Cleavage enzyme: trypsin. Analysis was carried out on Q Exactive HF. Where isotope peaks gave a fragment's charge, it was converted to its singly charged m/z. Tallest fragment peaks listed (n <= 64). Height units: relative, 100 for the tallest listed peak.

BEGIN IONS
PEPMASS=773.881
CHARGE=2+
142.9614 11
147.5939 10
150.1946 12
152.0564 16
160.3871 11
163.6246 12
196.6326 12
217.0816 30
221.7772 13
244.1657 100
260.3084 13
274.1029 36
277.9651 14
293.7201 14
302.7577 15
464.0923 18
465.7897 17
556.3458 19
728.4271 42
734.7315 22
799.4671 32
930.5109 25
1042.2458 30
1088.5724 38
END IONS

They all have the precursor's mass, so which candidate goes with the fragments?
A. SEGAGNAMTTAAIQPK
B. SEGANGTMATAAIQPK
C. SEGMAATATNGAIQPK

Choice B (SEGANGTMATAAIQPK). Matched b and y ions by option: 5 for A, 8 for B and 4 for C.

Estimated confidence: very strong, 99%
Assigned peaks:
217.08: b2+
244.17: y2+
274.10: b3+
556.35: y5+
728.43: y7+
799.47: y8+
930.51: y9+
1088.57: y11+